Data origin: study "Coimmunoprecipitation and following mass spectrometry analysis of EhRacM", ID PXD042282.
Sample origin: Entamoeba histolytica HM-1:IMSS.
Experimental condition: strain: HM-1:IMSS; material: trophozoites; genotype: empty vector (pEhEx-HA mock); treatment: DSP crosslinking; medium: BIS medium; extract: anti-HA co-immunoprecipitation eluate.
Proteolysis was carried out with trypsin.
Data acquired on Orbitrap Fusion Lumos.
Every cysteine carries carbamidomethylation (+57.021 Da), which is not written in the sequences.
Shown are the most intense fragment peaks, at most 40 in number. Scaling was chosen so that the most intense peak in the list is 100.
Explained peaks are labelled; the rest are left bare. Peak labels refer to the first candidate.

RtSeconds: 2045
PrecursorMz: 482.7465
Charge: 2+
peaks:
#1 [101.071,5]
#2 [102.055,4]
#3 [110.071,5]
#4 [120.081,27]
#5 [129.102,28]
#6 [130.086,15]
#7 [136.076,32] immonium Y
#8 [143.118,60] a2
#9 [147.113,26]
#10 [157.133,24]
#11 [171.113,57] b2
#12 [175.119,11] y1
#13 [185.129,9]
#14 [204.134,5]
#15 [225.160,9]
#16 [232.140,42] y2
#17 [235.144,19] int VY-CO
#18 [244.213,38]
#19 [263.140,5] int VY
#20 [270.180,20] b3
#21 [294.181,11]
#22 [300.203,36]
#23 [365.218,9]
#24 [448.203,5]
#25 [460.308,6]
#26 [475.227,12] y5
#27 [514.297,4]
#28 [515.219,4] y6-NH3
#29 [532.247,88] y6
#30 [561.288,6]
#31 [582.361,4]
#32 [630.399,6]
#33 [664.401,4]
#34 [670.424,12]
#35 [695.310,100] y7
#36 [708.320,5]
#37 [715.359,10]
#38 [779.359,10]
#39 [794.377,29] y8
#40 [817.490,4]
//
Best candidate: GIVYGGADGR, probability 99%
Modified residues: none; Chemical formula: C41H65N13O14; Precursor mass error: +1.1 ppm; Source protein: WD domain containing protein (EHI_118780, C4LYM6); Protein positions: 208-217; Precursor neutral mass: 963.478 Da; Order taken from the database: G1-I2, G6-D8